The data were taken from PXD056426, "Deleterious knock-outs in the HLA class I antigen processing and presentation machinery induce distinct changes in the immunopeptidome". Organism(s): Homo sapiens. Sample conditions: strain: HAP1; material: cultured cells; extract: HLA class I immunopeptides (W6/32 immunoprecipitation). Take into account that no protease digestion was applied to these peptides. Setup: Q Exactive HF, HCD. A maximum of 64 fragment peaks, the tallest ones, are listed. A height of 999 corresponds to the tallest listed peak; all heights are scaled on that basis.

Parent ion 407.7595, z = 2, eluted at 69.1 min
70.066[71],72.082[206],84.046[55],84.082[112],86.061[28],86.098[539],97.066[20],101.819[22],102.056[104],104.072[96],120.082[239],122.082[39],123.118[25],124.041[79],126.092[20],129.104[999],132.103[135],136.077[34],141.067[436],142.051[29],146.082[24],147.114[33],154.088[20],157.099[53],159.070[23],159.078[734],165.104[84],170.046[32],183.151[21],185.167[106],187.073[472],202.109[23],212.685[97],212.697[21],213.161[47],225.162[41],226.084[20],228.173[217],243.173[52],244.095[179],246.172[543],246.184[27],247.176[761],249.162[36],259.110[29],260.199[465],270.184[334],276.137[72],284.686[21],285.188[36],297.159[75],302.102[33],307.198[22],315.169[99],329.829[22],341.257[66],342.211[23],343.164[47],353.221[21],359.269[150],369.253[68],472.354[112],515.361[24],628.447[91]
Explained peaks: y1 132.103; y2 260.199; y3 359.269; y4 472.354; y6 628.447; b2 187.073; b3 244.095; b4 343.164; b7^2 342.211; y2-NH3 243.173; y3-H2O 341.257; b3-H2O 226.084; a2 159.078; a4 315.169; GVI internal 270.184; GVIV internal 369.253; imm(V) 72.082; imm(E-H2O) 84.046; imm(K-NH3) 84.082; imm(L/I) 86.098; imm(E) 102.056
ID: GEGVIVKI
Confidence: 99%
Elemental formula: C37H67N9O11
Calculated mass: 813.4960 Da
Precursor mass error: +10.4 ppm
Bonds covered: 6 of 7
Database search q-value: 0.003